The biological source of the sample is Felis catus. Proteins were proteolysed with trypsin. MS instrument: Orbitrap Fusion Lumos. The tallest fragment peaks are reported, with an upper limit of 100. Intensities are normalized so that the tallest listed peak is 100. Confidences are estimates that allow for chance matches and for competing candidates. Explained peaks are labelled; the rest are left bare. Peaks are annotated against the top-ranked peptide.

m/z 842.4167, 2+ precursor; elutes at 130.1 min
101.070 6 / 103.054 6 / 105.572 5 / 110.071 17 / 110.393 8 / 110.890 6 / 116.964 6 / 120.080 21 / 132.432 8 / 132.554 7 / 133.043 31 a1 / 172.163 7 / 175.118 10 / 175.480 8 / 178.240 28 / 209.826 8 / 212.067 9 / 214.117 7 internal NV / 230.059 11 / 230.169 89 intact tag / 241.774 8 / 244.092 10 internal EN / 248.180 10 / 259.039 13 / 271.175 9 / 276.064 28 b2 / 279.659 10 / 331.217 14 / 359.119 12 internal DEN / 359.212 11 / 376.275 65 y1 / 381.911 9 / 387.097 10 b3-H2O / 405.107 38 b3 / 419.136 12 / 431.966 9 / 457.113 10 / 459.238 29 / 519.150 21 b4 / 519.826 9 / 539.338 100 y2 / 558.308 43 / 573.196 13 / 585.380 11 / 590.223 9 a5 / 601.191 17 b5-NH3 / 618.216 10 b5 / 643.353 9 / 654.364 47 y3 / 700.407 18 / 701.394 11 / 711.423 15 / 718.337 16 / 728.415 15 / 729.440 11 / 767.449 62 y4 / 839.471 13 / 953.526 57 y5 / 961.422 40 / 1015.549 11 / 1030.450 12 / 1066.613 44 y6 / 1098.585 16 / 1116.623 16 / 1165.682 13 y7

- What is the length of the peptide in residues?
  Residues: 11.

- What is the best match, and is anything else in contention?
  C(cam)DENVLWLDYK(tmt)
Posterior probability: 99%

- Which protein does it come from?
  Pyruvate kinase PKM (PKM, P11979), residues 152 to 162.

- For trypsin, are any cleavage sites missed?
  None were missed.

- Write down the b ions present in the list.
  b2, b3, b4 and b5.

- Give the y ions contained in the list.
  y1, y2, y3, y4, y5, y6 and y7.